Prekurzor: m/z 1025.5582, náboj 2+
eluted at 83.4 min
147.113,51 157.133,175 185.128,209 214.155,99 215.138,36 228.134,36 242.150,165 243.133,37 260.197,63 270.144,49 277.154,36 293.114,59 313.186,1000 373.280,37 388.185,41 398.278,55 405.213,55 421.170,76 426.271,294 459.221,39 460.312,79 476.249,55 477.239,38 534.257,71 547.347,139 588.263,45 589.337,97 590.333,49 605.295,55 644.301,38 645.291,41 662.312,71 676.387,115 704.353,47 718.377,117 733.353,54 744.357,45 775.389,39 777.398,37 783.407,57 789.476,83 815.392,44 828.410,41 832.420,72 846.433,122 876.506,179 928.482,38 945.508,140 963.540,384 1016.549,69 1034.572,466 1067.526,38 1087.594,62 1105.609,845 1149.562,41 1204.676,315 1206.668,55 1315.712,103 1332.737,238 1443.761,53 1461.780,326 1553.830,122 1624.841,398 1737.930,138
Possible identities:
1. AIQIYEQVAASSLESSLLK | high
PTMs: none
Chemical formula: C91H152N22O31
Calculated mass: 2049.0994 Da
Share of listed intensity explained: 85%
Backbone bonds with an ion: 17 of 18
Species: Nasonia vitripennis
Measured neutral mass: 2049.102 Da
Order not fixed by the main ion series: A1-I2
Fragment ions:
147.113	y_1
157.133	a_2
185.128	b_2
214.155	int(IQ-CO)
215.138	int(LE-CO)
228.134	int(QV)
242.150	int(IQ)
243.133	int(LE)
260.197	y_2
277.154	int(IY)
293.114	int(YE)
313.186	b_3
373.280	y_3
398.278	a_4
405.213	int(QIY)
421.170	int(YEQ)
426.271	b_4
460.312	y_4
534.257	int(QIYE)
547.347	y_5
589.337	b_5
676.387	y_6
718.377	b_6
789.476	y_7
846.433	b_7
876.506	y_8
928.482	b_8-NH3
945.508	b_8
963.540	y_9
1016.549	b_9
1034.572	y_10
1105.609	y_11
1204.676	y_12
1315.712	y_13-NH3
1332.737	y_13
1443.761	y_14-H2O
1461.780	y_14
1624.841	y_15
1737.930	y_16

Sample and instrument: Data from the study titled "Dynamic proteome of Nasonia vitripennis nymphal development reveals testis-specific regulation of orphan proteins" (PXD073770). The sample was taken from Nasonia vitripennis. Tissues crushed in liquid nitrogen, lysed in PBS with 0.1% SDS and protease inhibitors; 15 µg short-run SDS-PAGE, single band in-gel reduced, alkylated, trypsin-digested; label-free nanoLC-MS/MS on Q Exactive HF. The proteins had been digested by trypsin. Spectra were acquired on Q Exactive HF.